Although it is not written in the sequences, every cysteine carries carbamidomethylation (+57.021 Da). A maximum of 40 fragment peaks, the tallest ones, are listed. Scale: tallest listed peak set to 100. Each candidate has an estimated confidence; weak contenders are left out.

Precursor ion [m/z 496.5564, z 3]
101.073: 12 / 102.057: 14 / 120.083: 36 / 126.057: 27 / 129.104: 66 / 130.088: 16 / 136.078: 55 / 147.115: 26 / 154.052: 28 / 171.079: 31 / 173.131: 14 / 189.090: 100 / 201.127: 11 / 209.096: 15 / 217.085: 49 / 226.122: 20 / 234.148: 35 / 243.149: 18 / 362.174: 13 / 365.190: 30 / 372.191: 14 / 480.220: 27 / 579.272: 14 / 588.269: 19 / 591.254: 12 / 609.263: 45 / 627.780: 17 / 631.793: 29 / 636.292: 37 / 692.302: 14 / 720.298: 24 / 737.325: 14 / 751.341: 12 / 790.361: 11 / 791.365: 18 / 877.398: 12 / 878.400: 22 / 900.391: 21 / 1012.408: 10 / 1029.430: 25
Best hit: SENKEYQEN[+0.9840]MSK - confident, 99%
Calculated mass: 1486.6246 Da; Precursor mass error: +15.3 ppm; Matched intensity: 72%; Observed mass: 1486.647 Da
Annotated peaks: y1 at 147.115 | y2 at 234.148 | y3 at 365.190 | y4 at 480.220 | y5 at 609.263 | y6 at 737.325 | y7 at 900.391 | y8 at 1029.430 | y9^2+ at 579.272 | y10^2+ at 636.292 | b2 at 217.085 | b5 at 588.269 | b6 at 751.341 | y1-H2O at 129.104 | y1-NH3 at 130.088 | y5-H2O at 591.254 | y6-NH3 at 720.298 | y8-NH3 at 1012.408 | y10-NH3^2+ at 627.780 | y11-NH3^2+ at 692.302 | a2 at 189.090 | int(NK) at 243.149 | int(ENK) at 372.191 | imm(Q) at 101.073 | imm(E) at 102.057 | imm(Y) at 136.078

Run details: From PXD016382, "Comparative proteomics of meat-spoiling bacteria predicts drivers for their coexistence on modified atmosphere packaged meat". Conditions of this sample: material: bacterial cells; medium: meat simulation medium; time: exponential growth phase. Protease for the digest: trypsin. Fragmentation was carried out by HCD, with Q Exactive HF-X as the instrument.